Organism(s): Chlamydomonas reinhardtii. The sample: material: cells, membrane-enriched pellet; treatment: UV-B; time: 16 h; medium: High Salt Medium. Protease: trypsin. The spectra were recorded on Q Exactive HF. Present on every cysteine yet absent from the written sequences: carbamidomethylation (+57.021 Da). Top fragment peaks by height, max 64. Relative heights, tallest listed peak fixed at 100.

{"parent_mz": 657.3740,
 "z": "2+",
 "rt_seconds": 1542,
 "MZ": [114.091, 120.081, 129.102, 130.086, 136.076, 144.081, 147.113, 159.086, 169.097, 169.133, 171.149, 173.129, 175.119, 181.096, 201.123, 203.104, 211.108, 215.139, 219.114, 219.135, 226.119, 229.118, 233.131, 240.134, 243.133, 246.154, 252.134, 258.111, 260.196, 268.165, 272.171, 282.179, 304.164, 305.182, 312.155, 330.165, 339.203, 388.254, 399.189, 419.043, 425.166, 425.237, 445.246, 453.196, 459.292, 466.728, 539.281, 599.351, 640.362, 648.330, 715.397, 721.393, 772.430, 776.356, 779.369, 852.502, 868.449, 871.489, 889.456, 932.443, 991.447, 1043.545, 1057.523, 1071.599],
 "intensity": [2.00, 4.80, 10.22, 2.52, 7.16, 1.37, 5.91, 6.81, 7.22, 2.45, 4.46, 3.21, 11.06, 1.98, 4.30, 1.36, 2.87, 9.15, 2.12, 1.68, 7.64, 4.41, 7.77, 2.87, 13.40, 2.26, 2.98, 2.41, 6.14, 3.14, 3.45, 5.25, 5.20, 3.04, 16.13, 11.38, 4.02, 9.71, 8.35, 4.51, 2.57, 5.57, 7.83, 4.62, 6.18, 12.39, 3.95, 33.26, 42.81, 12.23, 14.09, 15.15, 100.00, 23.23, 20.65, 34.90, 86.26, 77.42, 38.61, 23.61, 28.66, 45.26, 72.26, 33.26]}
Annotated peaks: 147.113 [y1 +K] | 260.196 [y2 +L] | 388.254 [y4 +GA] | 459.292 [y5 +A] | 772.430 [y9] | 871.489 [y10 +V] | 243.133 [b2 +LE] | 330.165 [b3 +S] | 129.102 [y1-H2O] | 130.086 [y1-NH3] | 312.155 [b3-H2O] | 425.237 [b4-H2O] | 215.139 [a2]
Putative peptide: LESIVGGAQAGALK
Reliability: 0.99
Modified residues: none; Chemical formula: C57H100N16O19; Calculated monoisotopic mass: 1312.7351 Da; Mass error: -1.2 ppm; Matched intensity: 28%; Cleavages seen: 8 of 13; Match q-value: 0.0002; Source protein: Uncharacterized protein (CHLRE_19g751197v5, A0A2K3CNG0); Position in protein: 1508-1521; Protein's organism: Chlamydomonas reinhardtii; Order taken from the database: L1-E2, G6-Q9, G11-A12